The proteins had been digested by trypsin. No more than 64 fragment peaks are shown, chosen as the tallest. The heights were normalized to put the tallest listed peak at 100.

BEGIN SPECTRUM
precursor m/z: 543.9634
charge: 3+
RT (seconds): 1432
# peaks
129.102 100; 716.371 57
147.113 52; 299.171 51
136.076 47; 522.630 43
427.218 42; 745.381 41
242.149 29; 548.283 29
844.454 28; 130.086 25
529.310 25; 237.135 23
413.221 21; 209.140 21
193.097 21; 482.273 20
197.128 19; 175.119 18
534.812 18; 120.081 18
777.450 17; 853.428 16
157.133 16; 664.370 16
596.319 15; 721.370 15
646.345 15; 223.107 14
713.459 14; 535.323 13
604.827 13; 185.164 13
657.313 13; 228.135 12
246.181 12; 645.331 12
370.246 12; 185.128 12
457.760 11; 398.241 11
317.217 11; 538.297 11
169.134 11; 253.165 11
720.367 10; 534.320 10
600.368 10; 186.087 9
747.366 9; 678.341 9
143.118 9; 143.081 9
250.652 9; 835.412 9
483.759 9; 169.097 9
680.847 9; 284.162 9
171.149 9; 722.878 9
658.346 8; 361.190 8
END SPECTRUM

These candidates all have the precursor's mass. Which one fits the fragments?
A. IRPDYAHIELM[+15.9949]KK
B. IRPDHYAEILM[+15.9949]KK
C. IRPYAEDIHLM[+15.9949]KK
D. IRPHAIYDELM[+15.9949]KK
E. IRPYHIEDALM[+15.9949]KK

Answer: A

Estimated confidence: 99%
Assignments: y1-H2O (129.102), y1-NH3 (130.086), immonium Y (136.076), y1 (147.113), b3-H2O 2+ (175.119), b2-NH3 (253.165), b7 2+ (427.218), y7 2+ (457.760), b4 (482.273), b8 2+ (483.759), p-CH4SO 3+ (522.630), y4 (535.323), b9 2+ (548.283), y5-CH4SO (600.368), b10 2+ (604.827), b5 (645.331), y5 (664.370), b11 2+ (678.341), y11 2+ (680.847), y6-CH4SO (713.459), b6 (716.371), y6 (777.450), b7-H2O (835.412), b7 (853.428)